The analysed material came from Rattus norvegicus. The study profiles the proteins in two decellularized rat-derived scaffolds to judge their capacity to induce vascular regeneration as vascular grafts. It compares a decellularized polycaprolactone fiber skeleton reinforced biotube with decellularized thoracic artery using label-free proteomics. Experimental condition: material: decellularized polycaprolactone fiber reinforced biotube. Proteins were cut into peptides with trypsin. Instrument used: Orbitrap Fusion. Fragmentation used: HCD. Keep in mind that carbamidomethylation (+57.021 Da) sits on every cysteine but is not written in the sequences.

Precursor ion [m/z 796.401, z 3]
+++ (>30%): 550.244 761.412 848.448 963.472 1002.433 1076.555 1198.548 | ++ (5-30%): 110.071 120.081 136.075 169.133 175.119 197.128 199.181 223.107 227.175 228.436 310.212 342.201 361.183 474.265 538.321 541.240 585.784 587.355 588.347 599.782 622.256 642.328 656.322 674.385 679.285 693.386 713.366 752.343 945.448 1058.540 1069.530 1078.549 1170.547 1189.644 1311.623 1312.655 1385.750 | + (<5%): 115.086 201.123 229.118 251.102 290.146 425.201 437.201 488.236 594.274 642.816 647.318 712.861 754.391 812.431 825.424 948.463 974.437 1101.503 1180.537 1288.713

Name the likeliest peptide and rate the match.
SYSFHGPPEPVLLDSSSILADR
Certainty: confident

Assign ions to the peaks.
{"y9+": 963.472, "y10+": 1076.555, "b9+": 1002.433, "y8+": 848.448, "b11+": 1198.548, "b10++": 550.244, "y7+": 761.412, "y11+": 1189.644, "y6+": 674.385, "b11++": 599.782, "y4+": 474.265, "b12+": 1311.623, "internal PV-CO": 169.133, "y1+": 175.119, "internal PV": 197.128, "b12++": 656.322, "a2+": 223.107, "y3+": 361.183, "y5+": 587.355, "immonium Y": 136.075, "y13++": 693.386, "internal PVL": 310.212, "internal LLD": 342.201, "b5+": 622.256, "y9-H2O+": 945.448, "b6+": 679.285, "immonium F": 120.081, "immonium H": 110.071, "internal LL-CO": 199.181, "b10-H2O++": 541.240, "internal LL": 227.175, "internal PVLLD": 538.321, "b13++ isotope": 713.366, "y13+": 1385.750, "y10-H2O+": 1058.540, "a9+": 974.437, "y12+": 1288.713, "b11-H2O+": 1180.537, "b2+": 251.102, "b12-H2O++": 647.318, "internal LD": 229.118, "internal SI": 201.123, "b13++": 712.861, "b18-H2O++": 948.463, "b8++": 437.201, "y2+": 290.146}

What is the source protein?
Protein transport protein SEC23 (Sec23b, A0A8I5ZKS5), residues 627 to 648.

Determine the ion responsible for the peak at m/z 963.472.
Peak at m/z 963.472, assigned y9+: the last 9 residues (DSSSILADR), charge 1+.